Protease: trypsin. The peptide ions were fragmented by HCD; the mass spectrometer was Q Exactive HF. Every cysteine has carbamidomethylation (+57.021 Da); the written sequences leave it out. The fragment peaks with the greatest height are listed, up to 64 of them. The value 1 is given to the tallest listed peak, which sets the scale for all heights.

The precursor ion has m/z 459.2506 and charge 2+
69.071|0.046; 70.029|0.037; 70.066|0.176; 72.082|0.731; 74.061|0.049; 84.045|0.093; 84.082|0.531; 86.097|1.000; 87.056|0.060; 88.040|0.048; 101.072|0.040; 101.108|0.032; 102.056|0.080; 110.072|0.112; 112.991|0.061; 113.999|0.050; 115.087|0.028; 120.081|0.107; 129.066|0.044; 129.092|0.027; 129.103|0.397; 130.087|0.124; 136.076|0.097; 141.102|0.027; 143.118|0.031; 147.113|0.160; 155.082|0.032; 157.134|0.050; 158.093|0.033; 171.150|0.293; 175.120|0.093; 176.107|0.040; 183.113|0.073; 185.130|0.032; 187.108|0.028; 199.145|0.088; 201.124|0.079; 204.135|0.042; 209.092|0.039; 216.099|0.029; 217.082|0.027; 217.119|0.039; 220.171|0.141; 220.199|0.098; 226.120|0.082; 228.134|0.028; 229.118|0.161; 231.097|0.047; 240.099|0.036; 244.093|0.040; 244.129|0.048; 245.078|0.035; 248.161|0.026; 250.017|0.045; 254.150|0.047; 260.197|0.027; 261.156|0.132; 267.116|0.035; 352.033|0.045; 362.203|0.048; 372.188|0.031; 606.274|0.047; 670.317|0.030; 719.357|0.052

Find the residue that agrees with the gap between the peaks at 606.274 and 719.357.
Peak-to-peak difference 113.083; matches leucine or isoleucine (L/I), residue mass 113.084.

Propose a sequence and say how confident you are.
1. VVLDETNK (0.98)

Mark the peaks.
86.10 [Imm-L/I] | 72.08 [Imm-V] | 84.08 [Imm-K-NH3] | 129.10 [y1-H2O] | 171.15 [a2] | 229.12 [int. LD] | 147.11 [y1] | 261.16 [y2] | 130.09 [y1-NH3] | 84.05 [Imm-E-H2O] | 199.15 [b2] | 102.06 [Imm-E] | 201.12 [int. LD-CO] | 87.06 [Imm-N] | 719.36 [y6] | 74.06 [Imm-T] | 362.20 [y3] | 88.04 [Imm-D] | 244.13 [y2-NH3] | 606.27 [y5] | 231.10 [int. ET] | 245.08 [int. DE] | 101.11 [Imm-K] | 216.10 [int. TN] | 217.08 [int. DE-CO]

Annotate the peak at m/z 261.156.
The ion observed at m/z 261.156 is y2. It represents the last 2 residues (NK), charge 1+.

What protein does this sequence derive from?
Clathrin heavy chain (PF3D7_1219100, Q8I5L6), residues 1165 to 1172.